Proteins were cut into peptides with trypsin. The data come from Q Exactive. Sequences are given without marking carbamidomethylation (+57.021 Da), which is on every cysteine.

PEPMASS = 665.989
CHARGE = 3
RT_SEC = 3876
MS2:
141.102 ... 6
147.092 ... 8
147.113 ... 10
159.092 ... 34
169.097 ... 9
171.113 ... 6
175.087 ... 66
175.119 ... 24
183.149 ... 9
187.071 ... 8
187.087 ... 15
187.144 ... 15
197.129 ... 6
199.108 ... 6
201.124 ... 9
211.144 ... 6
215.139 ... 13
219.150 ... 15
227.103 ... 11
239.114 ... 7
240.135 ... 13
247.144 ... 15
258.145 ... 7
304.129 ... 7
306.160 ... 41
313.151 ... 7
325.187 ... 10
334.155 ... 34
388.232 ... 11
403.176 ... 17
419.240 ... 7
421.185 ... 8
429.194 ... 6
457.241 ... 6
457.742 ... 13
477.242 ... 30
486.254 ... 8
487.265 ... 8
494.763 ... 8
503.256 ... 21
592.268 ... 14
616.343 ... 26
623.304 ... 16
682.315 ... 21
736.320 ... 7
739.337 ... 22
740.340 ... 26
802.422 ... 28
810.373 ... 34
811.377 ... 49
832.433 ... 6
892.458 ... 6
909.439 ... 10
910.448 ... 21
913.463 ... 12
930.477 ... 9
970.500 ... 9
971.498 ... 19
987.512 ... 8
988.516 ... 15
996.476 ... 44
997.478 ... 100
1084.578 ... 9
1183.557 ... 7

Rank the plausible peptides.
1. EKYGFEPSQQWLDNVR | secure

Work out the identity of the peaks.
159.092 -> imm. W, 175.119 -> y1, 240.135 -> b2-H2O, 258.145 -> b2, 313.151 -> b5++, 388.232 -> y3, 503.256 -> y4, 616.343 -> y5, 802.422 -> y6, 913.463 -> y7-NH3, 930.477 -> y7

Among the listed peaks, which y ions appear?
y1, y3, y4, y5, y6 and y7.

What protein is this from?
Dipeptidyl-peptidase (MXAN_3774, Q1D5W7), residues 52 to 67.